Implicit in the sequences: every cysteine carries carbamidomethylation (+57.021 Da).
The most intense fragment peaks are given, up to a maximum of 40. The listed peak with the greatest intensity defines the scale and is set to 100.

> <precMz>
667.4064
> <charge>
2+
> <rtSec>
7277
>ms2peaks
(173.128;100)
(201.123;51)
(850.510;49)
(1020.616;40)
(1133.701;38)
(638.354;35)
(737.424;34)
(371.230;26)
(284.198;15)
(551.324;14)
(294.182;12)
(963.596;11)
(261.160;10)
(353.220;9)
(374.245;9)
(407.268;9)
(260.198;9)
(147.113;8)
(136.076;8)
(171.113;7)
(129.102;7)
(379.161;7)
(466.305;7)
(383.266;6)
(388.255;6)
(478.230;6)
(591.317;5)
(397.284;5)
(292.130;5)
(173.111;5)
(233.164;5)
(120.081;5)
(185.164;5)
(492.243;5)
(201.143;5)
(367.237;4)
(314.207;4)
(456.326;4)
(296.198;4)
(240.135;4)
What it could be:
1. TVLGILVSYQIK: 0.99
Modifications: none
Formula: C63H108N14O17
Mass error: -2.6 ppm
Cleavages seen: 10 of 11
Measured neutral mass: 1332.798 Da
Order not fixed by the main ion series: T1-V2
Peak labels: 129.102 is y1-H2O+, 136.076 is immonium Y, 147.113 is y1+, 171.113 is LG internal, 173.128 is a2+, 201.123 is b2+, 260.198 is y2+, 284.198 is LGI internal, 292.130 is YQ internal, 296.198 is b3-H2O+, 314.207 is b3+, 353.220 is b4-H2O+, 371.230 is b4+, 379.161 is SYQ internal, 383.266 is VLGI internal, 388.255 is y3+, 397.284 is LGIL internal, 466.305 is b5-H2O+, 478.230 is VSYQ internal, 551.324 is y4+, 638.354 is y5+, 737.424 is y6+, 850.510 is y7+, 963.596 is y8+, 1020.616 is y9+, 1133.701 is y10+

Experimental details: Species sampled: Homo sapiens. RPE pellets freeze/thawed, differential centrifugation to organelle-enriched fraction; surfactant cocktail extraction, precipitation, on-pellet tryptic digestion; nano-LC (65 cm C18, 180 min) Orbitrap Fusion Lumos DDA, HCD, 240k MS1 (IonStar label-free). Conditions of this sample: material: retinal pigment epithelium, organelle-enriched fraction; clinical group: early AMD (Minnesota Grading System stage 2). The sample was digested using trypsin. Instrument of acquisition: Orbitrap Fusion Lumos.